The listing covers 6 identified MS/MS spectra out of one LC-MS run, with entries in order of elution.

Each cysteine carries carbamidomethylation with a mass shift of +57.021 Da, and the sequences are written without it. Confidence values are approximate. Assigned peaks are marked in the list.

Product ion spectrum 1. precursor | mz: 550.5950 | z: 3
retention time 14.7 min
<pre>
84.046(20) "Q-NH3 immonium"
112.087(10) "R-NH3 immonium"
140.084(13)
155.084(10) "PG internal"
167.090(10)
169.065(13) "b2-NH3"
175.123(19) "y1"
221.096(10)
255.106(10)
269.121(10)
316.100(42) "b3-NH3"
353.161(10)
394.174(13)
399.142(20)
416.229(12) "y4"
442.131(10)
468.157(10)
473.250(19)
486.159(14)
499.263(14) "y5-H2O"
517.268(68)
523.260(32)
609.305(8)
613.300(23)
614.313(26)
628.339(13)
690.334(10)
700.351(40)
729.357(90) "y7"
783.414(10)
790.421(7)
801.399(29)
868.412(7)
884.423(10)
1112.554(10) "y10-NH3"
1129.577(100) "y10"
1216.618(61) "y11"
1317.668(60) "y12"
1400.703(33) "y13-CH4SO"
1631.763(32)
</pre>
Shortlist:
1. QGM(ox)TSPFRPDTPGSR - very likely, 90%
Explained intensity: 52%
Source protein: Gap junction alpha-3 protein (GJA3, P41987)
Residues: 228-242
Protein's organism: Bos taurus

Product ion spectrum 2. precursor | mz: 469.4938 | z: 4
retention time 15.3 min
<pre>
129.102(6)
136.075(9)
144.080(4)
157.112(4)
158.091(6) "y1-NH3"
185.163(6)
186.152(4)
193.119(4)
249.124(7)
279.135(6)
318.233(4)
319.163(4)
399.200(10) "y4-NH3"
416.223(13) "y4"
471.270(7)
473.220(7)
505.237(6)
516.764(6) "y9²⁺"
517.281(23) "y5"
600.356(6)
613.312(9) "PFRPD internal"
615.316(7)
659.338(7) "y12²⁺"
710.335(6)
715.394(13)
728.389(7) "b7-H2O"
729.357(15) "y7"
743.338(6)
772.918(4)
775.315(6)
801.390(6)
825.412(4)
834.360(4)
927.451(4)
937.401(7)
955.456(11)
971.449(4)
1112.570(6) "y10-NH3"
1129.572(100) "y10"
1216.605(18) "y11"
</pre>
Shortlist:
1. LKQGMTSPFRPDTPGSR - very likely, 90%
Explained intensity: 58%
Source protein: Gap junction alpha-3 protein (GJA3, P41987)
Residues: 226-242
Protein's organism: Bos taurus

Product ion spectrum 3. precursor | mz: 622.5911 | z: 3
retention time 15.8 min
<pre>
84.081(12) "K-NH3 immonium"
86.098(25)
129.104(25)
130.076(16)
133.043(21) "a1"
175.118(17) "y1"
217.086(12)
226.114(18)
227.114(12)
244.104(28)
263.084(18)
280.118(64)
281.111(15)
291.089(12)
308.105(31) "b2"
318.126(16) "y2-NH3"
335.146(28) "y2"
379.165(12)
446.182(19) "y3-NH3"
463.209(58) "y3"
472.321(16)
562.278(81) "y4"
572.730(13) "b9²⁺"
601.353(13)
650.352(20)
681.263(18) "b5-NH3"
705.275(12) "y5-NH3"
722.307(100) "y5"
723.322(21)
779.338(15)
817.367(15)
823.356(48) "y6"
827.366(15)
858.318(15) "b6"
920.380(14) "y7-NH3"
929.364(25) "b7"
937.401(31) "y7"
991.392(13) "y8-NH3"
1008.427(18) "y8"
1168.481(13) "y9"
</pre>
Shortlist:
1. CFDKFCANTCVQCR - near certain, 99%
Explained intensity: 62%
Source protein: Four and a half LIM domains protein 1 (FHL1, A0AAA9TLW1)
Residues: 47-60
Protein's organism: Bos taurus

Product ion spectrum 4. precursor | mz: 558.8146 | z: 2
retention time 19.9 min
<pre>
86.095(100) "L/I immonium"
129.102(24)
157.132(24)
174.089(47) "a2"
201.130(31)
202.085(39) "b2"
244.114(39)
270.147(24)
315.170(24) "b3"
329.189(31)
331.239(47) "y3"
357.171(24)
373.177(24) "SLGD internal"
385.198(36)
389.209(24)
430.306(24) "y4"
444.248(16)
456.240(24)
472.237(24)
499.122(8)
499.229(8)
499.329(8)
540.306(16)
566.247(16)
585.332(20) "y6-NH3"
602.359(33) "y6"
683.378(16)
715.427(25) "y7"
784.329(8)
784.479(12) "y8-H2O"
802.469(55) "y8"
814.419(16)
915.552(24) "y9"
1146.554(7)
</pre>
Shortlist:
1. NSLSLGDVLAK - near certain, 99%
Explained intensity: 53%

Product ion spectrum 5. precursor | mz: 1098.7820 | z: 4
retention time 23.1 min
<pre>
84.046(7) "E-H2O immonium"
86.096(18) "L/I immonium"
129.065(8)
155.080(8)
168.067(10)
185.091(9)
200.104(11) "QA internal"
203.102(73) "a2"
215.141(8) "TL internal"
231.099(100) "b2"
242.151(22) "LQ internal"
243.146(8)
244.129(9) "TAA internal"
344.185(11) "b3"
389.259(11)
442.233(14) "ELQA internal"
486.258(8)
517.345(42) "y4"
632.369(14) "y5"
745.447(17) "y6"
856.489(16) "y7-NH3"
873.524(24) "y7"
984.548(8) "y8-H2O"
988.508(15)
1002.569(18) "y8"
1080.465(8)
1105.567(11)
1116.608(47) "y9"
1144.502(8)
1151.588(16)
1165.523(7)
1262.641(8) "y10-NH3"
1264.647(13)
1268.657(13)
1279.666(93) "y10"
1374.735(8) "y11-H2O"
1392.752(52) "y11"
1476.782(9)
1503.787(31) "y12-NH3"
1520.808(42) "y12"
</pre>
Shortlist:
1. TELQAQTAALEQAIRDAHECYDDEIQLYNEQIDTLRK - very likely, 90%
Explained intensity: 81%
Source protein: Filensin (BFSP1, Q06002)
Residues: 239-275
Protein's organism: Bos taurus

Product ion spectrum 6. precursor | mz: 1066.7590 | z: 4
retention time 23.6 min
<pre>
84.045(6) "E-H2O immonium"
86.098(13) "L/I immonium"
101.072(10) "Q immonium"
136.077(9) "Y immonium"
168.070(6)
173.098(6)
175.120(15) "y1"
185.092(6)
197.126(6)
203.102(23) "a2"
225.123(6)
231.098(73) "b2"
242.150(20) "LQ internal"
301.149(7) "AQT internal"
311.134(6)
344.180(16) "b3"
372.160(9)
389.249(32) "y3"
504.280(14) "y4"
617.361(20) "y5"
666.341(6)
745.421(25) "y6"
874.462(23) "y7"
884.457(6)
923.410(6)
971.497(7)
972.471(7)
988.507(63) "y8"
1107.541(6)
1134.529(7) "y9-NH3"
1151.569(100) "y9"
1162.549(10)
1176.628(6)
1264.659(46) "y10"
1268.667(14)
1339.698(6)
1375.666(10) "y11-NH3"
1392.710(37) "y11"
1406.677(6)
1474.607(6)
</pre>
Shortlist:
1. TELQAQTAALEQAIRDAHECYDDEIQLYNEQIDTLR - very likely, 90%
Explained intensity: 81%
Source protein: Filensin (BFSP1, Q06002)
Residues: 239-274
Protein's organism: Bos taurus

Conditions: The sample material stems from Bos taurus. The proteins had been digested by trypsin. Run on TripleTOF 5600.